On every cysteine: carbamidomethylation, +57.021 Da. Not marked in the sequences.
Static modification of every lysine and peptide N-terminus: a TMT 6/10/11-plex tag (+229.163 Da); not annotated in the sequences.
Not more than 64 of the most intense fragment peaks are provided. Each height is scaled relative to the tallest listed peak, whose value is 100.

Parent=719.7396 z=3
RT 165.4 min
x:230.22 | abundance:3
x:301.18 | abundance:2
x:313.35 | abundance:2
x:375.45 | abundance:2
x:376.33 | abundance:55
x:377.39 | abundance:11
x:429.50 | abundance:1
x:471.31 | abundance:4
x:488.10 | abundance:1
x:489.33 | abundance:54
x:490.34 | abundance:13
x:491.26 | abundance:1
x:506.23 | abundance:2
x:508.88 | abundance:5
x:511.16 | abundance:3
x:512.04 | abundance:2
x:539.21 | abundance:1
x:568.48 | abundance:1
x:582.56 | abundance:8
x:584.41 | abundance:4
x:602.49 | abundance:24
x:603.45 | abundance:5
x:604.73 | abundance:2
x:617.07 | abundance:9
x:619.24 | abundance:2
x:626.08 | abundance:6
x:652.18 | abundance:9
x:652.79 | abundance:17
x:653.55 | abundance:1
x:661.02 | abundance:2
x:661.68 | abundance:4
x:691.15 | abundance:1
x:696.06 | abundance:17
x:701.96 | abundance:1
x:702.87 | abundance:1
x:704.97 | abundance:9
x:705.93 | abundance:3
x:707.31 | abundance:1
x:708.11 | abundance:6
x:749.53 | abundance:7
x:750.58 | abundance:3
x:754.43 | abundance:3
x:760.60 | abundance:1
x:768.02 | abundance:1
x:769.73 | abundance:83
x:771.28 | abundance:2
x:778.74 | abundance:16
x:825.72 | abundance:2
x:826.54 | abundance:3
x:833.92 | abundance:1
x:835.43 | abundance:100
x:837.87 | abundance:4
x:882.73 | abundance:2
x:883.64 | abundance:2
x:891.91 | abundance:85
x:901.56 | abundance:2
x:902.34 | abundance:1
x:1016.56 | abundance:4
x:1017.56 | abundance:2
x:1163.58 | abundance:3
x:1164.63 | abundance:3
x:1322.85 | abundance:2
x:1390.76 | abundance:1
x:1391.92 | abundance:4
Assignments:
ion	m/z
b1	301.18
y4++	375.45
y1	376.33
y1 M+1	377.39
y2-H2O	471.31
y2	489.33
y2 M+1	490.34
b7++	508.88
b8++	582.56
y3-H2O	584.41
y3	602.49
y3 M+1	603.45
b9-H2O++	617.07
b9++	626.08
b10-H2O++	652.18
b11-H2O++	696.06
b11++	704.97
y4	749.53
y4 M+1	750.58
b5	754.43
b12-H2O++	769.73
b12++	778.74
b14++	891.91
b6	901.56
b7	1016.56
b7 M+1	1017.56
b8	1163.58
b8 M+1	1164.63
Proposed sequence: APLDQFDFSASFLLK (almost certain)
PTMs: only the fixed ones; Theoretical neutral mass: 2156.1923 Da; Precursor error: +2.1 ppm; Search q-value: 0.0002; Order not fixed by the main ion series: P2-Q5, A10-S11

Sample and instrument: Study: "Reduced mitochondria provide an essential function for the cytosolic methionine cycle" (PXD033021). Organism: Paratrimastix pyriformis. Recorded for this sample: material: cells; tmt channels: differential centrifugation subcellular fractions (LOPIT). enzyme=trypsin. Acquired on Orbitrap Fusion with CID. Low-resolution MS/MS; allow 0.5 m/z on fragment masses.